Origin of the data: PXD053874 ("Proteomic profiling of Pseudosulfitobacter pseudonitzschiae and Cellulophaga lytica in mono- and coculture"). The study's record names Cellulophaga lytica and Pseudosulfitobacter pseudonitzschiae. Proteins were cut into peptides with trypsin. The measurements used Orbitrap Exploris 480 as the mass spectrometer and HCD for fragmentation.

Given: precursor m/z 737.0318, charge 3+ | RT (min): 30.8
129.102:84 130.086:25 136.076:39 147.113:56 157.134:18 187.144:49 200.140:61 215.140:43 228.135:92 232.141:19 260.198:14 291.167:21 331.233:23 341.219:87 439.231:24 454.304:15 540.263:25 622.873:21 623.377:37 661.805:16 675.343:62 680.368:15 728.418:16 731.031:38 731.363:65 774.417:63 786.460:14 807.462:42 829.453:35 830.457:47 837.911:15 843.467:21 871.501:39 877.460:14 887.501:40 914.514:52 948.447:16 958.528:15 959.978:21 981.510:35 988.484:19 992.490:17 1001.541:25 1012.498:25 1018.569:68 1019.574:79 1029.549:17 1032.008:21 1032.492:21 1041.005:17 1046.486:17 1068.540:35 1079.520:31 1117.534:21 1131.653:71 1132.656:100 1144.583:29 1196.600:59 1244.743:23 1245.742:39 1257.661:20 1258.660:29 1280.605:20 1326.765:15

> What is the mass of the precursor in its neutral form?
A neutral mass of 2208.074 Da follows from (m/z − 1.00728) × 3.

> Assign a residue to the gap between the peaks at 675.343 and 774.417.
A gap of 99.074 fits valine (V), residue mass 99.068.

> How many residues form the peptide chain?
Number of residues: 19.

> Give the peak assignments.
147.113 y1, 291.167 y3, 877.460 y8, 439.231 y8++, 992.490 y9, 1079.520 y10, 540.263 y10++, 661.805 y12++, 675.343 b5, 774.417 b6, 887.501 b7, 1001.541 b8, 837.911 b14++, 959.978 b16++, 988.484 b17++, 1032.008 b18++, 129.102 y1-H2O, 130.086 y1-NH3, 731.031 precursor-H2O+++, 731.363 precursor-NH3+++

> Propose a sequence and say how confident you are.
IRFEEVLNESDADRIMGSK
Est. probability: 0.90
Probable co-eluting peptide: NLIIFGTRPEAIK (2+, m/z 736.44): 228.135 b2, 260.198 y2, 331.233 y3, 341.219 b3, 454.304 b4, 871.501 y8, 1018.569 y9, 1131.653 y10, 1244.743 y11